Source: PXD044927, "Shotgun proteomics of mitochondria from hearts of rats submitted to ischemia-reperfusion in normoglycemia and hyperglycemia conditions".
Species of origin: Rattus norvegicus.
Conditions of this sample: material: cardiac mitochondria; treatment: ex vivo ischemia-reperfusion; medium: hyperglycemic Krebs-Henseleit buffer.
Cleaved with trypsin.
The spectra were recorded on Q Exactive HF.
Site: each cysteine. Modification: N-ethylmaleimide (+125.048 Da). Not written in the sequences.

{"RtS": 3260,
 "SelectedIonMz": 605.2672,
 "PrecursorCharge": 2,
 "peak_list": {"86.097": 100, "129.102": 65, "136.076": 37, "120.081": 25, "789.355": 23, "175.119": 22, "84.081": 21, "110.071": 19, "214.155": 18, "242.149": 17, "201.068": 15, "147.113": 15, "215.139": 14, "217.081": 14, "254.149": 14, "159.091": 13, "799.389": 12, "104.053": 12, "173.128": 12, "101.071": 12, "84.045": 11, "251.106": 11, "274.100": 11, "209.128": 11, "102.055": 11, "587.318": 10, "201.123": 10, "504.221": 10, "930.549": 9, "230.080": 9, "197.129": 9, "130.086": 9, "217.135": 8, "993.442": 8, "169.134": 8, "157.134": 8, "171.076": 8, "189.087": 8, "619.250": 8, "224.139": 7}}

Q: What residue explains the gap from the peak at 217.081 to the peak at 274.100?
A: The gap amounts to 57.019; the matching residue is glycine (G) at residue mass 57.021.

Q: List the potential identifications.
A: TDGFGIDTCR (probable, 90%)

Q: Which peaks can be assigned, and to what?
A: imm(L/I) = 86.097, imm(F) = 120.081, y1 = 175.119, a2 = 189.087, b2 = 217.081, b3 = 274.100, y3 = 504.221, y4 = 619.250, y6 = 789.355, y8 = 993.442

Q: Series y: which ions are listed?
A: y1, y3, y4, y6 and y8.

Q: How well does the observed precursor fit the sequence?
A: The error is +5.5 ppm relative to the theoretical m/z of 605.2639.

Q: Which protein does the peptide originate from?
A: Calpain small subunit 1 (Capns1, Q64537), residues 138 to 147; number of other genes with the same peptide: 1.